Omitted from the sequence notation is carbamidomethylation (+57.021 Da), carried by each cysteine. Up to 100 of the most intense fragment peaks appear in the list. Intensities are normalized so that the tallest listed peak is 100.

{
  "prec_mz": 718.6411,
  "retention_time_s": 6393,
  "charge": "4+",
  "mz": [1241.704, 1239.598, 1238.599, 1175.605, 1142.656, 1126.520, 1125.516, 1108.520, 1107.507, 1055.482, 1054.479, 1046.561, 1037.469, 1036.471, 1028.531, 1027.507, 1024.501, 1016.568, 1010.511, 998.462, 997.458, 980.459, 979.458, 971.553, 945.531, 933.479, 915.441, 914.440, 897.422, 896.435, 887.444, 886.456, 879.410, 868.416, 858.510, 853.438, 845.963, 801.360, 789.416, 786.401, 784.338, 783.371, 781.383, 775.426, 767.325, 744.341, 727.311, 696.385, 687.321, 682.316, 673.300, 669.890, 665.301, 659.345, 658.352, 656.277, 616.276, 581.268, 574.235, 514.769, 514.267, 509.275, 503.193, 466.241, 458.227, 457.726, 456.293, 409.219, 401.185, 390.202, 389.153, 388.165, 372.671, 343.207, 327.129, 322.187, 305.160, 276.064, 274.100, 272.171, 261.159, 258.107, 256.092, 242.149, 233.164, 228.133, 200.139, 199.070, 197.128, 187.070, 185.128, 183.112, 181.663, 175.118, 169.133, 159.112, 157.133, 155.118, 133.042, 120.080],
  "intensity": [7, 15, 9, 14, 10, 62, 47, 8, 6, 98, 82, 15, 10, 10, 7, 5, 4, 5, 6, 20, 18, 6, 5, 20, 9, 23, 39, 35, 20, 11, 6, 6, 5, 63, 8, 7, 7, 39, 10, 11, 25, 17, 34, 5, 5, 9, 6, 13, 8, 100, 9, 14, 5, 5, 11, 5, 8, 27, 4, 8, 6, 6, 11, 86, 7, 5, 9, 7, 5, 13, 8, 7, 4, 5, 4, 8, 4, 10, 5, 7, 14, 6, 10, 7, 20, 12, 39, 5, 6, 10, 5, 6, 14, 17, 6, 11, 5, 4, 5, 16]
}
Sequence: MLGTQAAGAAPLVLGEPVSHPETIATAIR
Assignment confidence: about even
Interpreted peaks: y_1 (175.118), y_13++ (696.385), b_9-H2O (783.371), y_15++ (789.416), y_16++ (845.963), y_9 (971.553)
Likely interfering peptide: NLCDLGAGLLAGESVTDGSFR, 3+, precursor 718.02. Ions: b_2 (228.133), y_2 (322.187), b_3 (388.165), y_3 (409.219), y_4 (466.241), b_4 (503.193), y_5 (581.268), b_5 (616.276), b_6 (673.300), y_6 (682.316), y_7 (781.383), b_8 (801.360), y_8 (868.416), b_9 (914.440), y_9 (997.458), y_10 (1054.479), y_11 (1125.516), y_12 (1238.599)

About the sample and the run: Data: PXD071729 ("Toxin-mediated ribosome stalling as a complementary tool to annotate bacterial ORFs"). The sample is from Mycobacterium tuberculosis H37Rv. The proteins underwent trypsin digestion. Acquisition instrument: Orbitrap Eclipse.